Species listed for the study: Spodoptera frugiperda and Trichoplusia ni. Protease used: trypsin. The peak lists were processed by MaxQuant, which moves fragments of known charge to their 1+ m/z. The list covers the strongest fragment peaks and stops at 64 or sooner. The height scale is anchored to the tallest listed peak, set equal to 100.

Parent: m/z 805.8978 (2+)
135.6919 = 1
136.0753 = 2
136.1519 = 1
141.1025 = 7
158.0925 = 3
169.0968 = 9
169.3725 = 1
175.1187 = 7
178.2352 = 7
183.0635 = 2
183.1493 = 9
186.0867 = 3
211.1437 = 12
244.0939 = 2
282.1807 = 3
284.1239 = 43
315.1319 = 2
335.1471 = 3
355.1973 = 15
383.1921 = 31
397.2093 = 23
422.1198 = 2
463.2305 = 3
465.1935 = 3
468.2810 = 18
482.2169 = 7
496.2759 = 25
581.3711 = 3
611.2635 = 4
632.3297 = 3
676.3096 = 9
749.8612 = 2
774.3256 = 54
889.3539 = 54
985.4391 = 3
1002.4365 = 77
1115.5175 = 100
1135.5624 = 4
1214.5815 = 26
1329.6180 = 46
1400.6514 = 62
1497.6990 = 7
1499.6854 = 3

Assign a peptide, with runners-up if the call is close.
* LPADVLIDYEFC(cam)R (confidence 99%)

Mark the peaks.
136.0753 (imm. Y), 141.1025 (int. PA-CO), 158.0925 (y1-NH3+), 169.0968 (int. PA), 175.1187 (y1+), 183.1493 (a2+), 211.1437 (b2+), 282.1807 (b3+), 284.1239 (int. PAD), 335.1471 (y2+), 383.1921 (int. PADV), 397.2093 (b4+), 465.1935 (y3-NH3+), 468.2810 (a5+), 482.2169 (y3+), 496.2759 (b5+), 611.2635 (y4+), 774.3256 (y5+), 889.3539 (y6+), 1002.4365 (y7+), 1115.5175 (y8+), 1214.5815 (y9+), 1329.6180 (y10+), 1400.6514 (y11+), 1497.6990 (y12+)

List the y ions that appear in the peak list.
y1, y2, y3, y4, y5, y6, y7, y8, y9, y10, y11 and y12.

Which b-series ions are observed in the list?
b2, b3, b4 and b5.

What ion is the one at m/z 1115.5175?
m/z: 1115.5175 | Ion: y8+ | Description: the last 8 residues (LIDYEFCR), charge 1+

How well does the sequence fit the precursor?
m/z (calc) = 805.8978; error = 0.0 ppm.